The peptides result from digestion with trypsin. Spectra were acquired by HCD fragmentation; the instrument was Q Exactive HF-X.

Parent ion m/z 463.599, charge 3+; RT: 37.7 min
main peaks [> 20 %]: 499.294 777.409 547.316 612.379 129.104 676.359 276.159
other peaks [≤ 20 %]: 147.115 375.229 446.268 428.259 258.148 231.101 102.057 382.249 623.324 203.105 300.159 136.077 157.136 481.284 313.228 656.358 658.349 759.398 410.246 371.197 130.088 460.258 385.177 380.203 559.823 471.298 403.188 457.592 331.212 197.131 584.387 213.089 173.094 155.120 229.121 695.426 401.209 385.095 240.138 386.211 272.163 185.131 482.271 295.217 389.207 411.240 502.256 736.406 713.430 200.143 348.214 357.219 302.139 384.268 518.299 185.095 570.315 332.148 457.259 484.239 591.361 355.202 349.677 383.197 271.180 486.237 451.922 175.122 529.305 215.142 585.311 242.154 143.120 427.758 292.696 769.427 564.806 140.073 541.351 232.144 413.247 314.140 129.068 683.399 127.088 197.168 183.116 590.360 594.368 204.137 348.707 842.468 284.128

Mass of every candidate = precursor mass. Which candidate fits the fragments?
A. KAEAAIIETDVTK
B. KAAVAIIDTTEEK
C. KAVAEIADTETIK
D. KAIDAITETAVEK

D: KAIDAITETAVEK. Matched b and y ions by option: 2 for A, 5 for B, 7 for C and 16 for D.

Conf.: 99%
Peak assignments: 102.057: imm(E), 129.104: y1-H2O, 130.088: y1-NH3, 147.115: y1, 157.136: int(AI-CO), 173.094: int(TA), 183.116: b2-NH3, 185.131: int(AI), 197.131: int(IT-H2O), 200.143: b2, 203.105: int(TE-CO), 213.089: int(TE-H2O), 215.142: int(IT), 229.121: int(ID), 231.101: int(TE), 258.148: y2-H2O, 272.163: int(TAV), 276.159: y2, 284.128: int(ETA-H2O), 295.217: b3-H2O, 300.159: int(AID), 302.139: int(ETA), 313.228: b3, 314.140: int(TET-H2O), 332.148: int(TET), 348.214: b7-H2O^2, 348.707: b7-NH3^2, 357.219: b7^2, 371.197: int(AIDA), 375.229: y3, 380.203: y7-H2O^2, 389.207: y7^2, 401.209: int(DAIT), 403.188: int(TETA), 410.246: b4-H2O, 413.247: int(IDAI), 428.259: b4, 446.268: y4, 457.592: p-H2O^3, 471.298: a5, 481.284: b5-H2O, 482.271: b5-NH3, 499.294: b5, 529.305: y5-H2O, 547.316: y5, 584.387: a6, 594.368: b6-H2O, 612.379: b6, 658.349: y6-H2O, 676.359: y6, 713.430: b7, 759.398: y7-H2O, 777.409: y7, 842.468: b8
Probable second peptide in the scan: KNQDVALYEVGR (3+), giving 175.122: y1, 232.144: y2, 331.212: y3, 460.258: y4, 486.237: b4, 623.324: y5, 736.406: y6, 769.427: b7